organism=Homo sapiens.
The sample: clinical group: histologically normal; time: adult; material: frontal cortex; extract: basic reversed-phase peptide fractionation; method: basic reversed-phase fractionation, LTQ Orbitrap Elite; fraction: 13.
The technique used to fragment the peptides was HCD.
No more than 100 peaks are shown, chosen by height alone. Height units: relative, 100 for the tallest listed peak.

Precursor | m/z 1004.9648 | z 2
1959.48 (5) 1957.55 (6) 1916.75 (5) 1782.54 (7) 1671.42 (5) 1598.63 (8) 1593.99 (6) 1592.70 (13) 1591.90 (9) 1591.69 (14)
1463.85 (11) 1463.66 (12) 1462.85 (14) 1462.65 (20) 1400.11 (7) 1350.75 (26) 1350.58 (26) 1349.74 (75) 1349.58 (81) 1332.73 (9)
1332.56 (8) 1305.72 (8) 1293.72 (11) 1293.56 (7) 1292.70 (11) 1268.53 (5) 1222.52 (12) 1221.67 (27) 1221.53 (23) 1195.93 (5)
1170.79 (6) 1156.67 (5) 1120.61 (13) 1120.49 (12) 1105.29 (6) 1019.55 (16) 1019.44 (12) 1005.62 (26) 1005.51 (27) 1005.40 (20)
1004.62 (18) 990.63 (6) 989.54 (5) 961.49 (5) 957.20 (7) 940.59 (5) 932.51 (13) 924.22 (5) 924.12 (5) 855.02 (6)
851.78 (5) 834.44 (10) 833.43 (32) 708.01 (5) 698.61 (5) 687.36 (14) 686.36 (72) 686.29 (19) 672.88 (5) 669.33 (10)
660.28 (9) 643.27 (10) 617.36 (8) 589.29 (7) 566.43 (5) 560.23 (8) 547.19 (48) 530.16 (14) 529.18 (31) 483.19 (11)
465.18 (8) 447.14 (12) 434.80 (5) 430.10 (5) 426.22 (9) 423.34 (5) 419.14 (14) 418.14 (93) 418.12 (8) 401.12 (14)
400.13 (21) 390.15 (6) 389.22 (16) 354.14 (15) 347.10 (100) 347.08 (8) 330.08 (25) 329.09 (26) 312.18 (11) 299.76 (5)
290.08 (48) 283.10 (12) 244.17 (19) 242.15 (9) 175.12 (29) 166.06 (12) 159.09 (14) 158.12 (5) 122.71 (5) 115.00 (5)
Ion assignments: 175.12 -> y1, 242.15 -> int. IGA, 290.08 -> b2, 312.18 -> y2, 329.09 -> b3-H2O, 330.08 -> b3-NH3, 347.10 -> b3, 390.15 -> a4, 400.13 -> b4-H2O, 401.12 -> b4-NH3, 418.14 -> b4, 419.14 -> b4 isotope, 426.22 -> y3, 529.18 -> b5-H2O, 530.16 -> b5-NH3, 547.19 -> b5, 589.29 -> y4
Top hit: (+43.01)-N(+0.98)MGAEIGATTSVFPYNHR
Est. probability: 90%
Mods: carbamylation on the N-terminus and deamidation on N1; Theoretical neutral mass: 2007.9109 Da; Source protein: Aconitate hydratase, mitochondrial (ACO2, Q99798); Taxon: Homo sapiens; Measured neutral mass: 2007.915 Da